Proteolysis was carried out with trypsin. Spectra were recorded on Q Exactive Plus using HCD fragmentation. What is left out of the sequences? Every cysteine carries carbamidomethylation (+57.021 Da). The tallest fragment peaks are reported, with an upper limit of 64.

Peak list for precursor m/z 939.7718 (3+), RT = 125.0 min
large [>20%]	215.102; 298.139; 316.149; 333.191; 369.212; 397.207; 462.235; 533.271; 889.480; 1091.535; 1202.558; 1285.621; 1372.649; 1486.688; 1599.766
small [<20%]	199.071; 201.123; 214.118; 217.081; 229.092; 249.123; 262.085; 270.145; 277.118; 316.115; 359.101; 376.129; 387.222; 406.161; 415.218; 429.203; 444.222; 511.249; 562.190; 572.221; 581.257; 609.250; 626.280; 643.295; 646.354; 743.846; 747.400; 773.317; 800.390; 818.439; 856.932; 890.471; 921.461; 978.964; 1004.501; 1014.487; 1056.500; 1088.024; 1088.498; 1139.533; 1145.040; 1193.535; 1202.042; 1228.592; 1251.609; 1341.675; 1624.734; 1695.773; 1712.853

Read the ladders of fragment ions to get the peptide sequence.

At charge 3+, a precursor m/z of 939.7718 gives a neutral mass of 2816.294 Da.

The y ladder begins at 19.018 (water plus a proton) and is read from the C-terminus:
y2 333.191: +314.173 = possibly K + W (order not shown)
y3 462.235: +129.044 = E
y4 533.271: +71.036 = A
y5 646.354: +113.083 = L/I
y6 747.400: +101.046 = T
y7 818.439: +71.039 = A
y8 889.480: +71.041 = A
y9 1004.501: +115.021 = D
y10 1091.535: +87.034 = S
y11 1228.592: +137.057 = H
y12 1285.621: +57.029 = G
y13 1372.649: +87.028 = S
y14 1486.688: +114.039 = N
y15 1599.766: +113.078 = L/I
y16 1712.853: +113.087 = L/I
From the last y ion to the intact peptide (MH+): 1104.45 = a gap, not read here

b series, N-terminal residue first, counted from a proton (1.007):
b2 215.102: +214.095 = possibly D + V (order not shown)
b3 316.149: +101.047 = T
b4 415.218: +99.069 = V
b6 643.295: +228.077 = possibly M + P, or N + N (order not shown)

From b 643.295, y 1712.853 and the neutral mass: 462.16 = a gap, not read here

Sequence with mass gaps: {214.095}TV{228.077}{462.16}LLNSGHSDAATLAE{314.173}. L is written for L/I.

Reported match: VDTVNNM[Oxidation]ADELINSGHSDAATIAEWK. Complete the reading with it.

VD weighs 214.095, for the gap of 214.095.
NN weighs 228.086, for the gap of 228.077.
M[Oxidation]ADE weighs 462.142, for the gap of 462.16.
WK weighs 314.174, for the gap of 314.173.
The peptide's calculated mass is 2816.292 Da.

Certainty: 99%
Matched peaks: 333.19 (y2), 462.24 (y3), 533.27 (y4), 646.35 (y5), 747.40 (y6), 818.44 (y7), 889.48 (y8), 1004.50 (y9), 1091.54 (y10), 1228.59 (y11), 1285.62 (y12), 1372.65 (y13), 1486.69 (y14), 743.85 (y14^2+), 1599.77 (y15), 800.39 (y15^2+), 1712.85 (y16), 856.93 (y16^2+), 921.46 (y17^2+), 978.96 (y18^2+), 1014.49 (y19^2+), 1202.04 (y22^2+), 215.10 (b2), 316.15 (b3), 415.22 (b4), 643.30 (b6), 444.22 (y3-H2O), 1193.54 (y22-NH3^2+), 298.14 (b3-H2O), 397.21 (b4-H2O), 511.25 (b5-H2O), 626.28 (b6-NH3), 773.32 (b7-NH3), 387.22 (a4), 199.07 (DT-H2O internal), 201.12 (TV internal), 214.12 (VN internal), 217.08 (DT internal), 229.09 (NN internal), 262.09 (NM[Oxidation] internal), 316.12 (ADE internal), 376.13 (NNM[Oxidation] internal)